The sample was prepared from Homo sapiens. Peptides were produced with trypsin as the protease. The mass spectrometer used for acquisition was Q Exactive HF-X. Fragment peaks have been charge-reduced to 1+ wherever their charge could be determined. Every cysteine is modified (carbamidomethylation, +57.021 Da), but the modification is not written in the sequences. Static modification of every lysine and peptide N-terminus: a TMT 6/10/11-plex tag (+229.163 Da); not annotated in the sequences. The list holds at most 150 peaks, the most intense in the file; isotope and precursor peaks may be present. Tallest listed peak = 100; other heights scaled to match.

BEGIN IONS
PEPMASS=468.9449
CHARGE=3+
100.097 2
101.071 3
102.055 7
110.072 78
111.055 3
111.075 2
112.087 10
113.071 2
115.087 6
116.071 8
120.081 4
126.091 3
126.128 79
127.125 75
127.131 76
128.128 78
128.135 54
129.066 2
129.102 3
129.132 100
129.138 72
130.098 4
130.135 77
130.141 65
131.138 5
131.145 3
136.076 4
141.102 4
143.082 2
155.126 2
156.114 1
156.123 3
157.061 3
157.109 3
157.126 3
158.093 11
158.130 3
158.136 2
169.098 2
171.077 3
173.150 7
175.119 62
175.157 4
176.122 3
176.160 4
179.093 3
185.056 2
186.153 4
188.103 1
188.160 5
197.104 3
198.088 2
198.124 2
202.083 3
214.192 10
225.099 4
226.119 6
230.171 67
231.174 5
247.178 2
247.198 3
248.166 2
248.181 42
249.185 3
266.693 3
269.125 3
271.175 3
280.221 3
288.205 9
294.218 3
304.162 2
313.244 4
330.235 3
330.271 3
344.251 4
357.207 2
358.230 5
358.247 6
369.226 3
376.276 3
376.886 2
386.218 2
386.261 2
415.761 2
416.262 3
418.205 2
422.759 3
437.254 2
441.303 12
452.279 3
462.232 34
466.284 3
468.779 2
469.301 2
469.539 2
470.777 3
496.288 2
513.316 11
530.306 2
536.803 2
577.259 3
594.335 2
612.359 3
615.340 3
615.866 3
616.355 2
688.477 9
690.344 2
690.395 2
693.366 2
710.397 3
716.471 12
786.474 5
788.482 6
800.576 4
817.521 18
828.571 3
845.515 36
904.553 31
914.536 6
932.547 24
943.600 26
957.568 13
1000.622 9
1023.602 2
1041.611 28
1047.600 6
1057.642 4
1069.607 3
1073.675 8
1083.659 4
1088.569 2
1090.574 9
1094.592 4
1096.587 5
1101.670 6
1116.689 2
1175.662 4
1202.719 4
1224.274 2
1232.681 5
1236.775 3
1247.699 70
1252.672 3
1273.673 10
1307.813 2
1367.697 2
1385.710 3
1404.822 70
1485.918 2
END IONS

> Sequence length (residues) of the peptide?
8 amino acid residues.

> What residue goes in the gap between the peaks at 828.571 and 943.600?
Difference 115.029, in line with aspartate (D) (residue mass 115.027).

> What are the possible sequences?
QKIDGTER, probability 99%

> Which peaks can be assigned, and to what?
- immonium Q, 101.07
- immonium E, 102.06
- immonium R-NH3, 112.09
- tag reporter, 126.13
- tag reporter, 127.13
- tag reporter, 127.13
- tag reporter, 128.13
- tag reporter, 128.14
- tag reporter, 129.13
- tag reporter, 129.14
- tag reporter, 130.14
- tag reporter, 130.14
- tag reporter, 131.14
- tag reporter, 131.15
- y1-H2O, 157.11
- y1-NH3, 158.09
- y1, 175.12
- y1 iso1, 176.12
- tag ion, 230.17
- tag ion iso1, 231.17
- y2, 304.16
- a1, 330.24
- b1, 358.23
- b2²⁺, 358.25
- y4, 462.23
- y5, 577.26
- b7²⁺, 615.87
- y6, 690.34
- a3, 800.58
- b3, 828.57
- b4, 943.60
- b5, 1000.62
- y7, 1047.60
- a6, 1073.68
- b6-H2O, 1083.66
- b6, 1101.67
- parent, 1404.82

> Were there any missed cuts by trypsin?
Missed sites: 1, after K2.

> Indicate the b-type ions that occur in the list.
b1, b2, b3, b4, b5, b6 and b7.

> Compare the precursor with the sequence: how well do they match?
Calculated m/z: 468.9452; error: -0.7 ppm.